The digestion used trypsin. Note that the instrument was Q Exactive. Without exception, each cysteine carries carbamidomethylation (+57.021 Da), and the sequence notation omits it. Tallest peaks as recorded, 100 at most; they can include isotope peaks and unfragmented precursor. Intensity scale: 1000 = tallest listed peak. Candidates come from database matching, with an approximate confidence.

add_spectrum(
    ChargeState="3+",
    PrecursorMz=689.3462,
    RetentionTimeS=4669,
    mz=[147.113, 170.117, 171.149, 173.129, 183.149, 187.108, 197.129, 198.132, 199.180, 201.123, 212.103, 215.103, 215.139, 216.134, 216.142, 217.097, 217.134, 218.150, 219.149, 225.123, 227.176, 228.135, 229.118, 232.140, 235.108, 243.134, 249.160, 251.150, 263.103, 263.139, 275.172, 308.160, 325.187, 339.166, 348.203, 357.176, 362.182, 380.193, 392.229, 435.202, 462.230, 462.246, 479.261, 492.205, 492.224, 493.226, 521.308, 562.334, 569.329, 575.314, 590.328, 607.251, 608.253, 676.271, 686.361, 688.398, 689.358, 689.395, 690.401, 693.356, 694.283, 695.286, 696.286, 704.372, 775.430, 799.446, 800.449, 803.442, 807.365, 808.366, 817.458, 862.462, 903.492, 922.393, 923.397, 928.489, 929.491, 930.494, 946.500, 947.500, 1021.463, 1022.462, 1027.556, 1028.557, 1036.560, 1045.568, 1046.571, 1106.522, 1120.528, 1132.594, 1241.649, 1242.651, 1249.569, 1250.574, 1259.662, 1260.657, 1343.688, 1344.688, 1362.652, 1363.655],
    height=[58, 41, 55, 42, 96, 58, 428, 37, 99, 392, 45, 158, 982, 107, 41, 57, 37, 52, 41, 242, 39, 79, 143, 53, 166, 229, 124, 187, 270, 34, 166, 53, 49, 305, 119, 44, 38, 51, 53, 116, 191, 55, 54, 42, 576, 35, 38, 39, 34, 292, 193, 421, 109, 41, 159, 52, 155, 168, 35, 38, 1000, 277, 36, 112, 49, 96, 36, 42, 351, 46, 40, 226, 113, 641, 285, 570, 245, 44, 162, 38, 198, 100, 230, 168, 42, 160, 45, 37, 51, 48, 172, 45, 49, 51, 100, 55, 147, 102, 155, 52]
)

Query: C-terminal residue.
It is lysine (K).

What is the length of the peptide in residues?
It has 19 residues.

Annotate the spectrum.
{"147.11": "y(1)", "187.11": "internal-VD-28", "201.12": "y(2)-17", "212.10": "internal-NP", "215.10": "internal-VD", "215.14": "a(2)", "216.14": "a(2) M+1", "218.15": "y(2)", "225.12": "b(2)-18", "228.14": "internal-LN", "229.12": "internal-EV", "243.13": "b(2)", "251.15": "internal-IH", "275.17": "y(3)", "325.19": "internal-LNP", "339.17": "b(3)-18", "348.20": "internal-PIH", "357.18": "b(3)", "362.18": "internal-HLE-18", "380.19": "internal-HLE", "435.20": "y(4)", "462.25": "internal-NPIH", "479.26": "internal-HLEV", "492.22": "y(5)", "493.23": "y(5) M+1", "590.33": "internal-PIHLE", "607.25": "y(6)", "608.25": "y(6) M+1", "676.27": "y(7)-18", "686.36": "b(6)-18", "689.40": "internal-PIHLEV", "690.40": "internal-PIHLEV M+1", "694.28": "y(7)", "695.29": "y(7) M+1", "696.29": "y(7) M+2", "704.37": "b(6)", "799.45": "b(7)-18", "800.45": "b(7)-18 M+1", "807.37": "y(8)", "808.37": "y(8) M+1", "817.46": "b(7)", "922.39": "y(9)", "923.40": "y(9) M+1", "928.49": "b(8)-18", "929.49": "b(8)-18 M+1", "930.49": "b(8)-18 M+2", "946.50": "b(8)", "947.50": "b(8) M+1", "1021.46": "y(10)", "1022.46": "y(10) M+1", "1027.56": "b(9)-18", "1028.56": "b(9)-18 M+1", "1045.57": "b(9)", "1046.57": "b(9) M+1", "1120.53": "y(11)", "1241.65": "b(11)-18", "1242.65": "b(11)-18 M+1", "1249.57": "y(12)", "1250.57": "y(12) M+1", "1259.66": "b(11)", "1260.66": "b(11) M+1", "1362.65": "y(13)", "1363.66": "y(13) M+1"}

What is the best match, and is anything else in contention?
ELNPIHLEVVDLSDGCGAK
Confidence: almost certain
Other possibilities: none found

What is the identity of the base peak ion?
That's y(7) at m/z 694.283, in other words the last 7 residues (SDGCGAK), charge 1+.

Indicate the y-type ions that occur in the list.
y1, y2, y3, y4, y5, y6, y7, y8, y9, y10, y11, y12 and y13.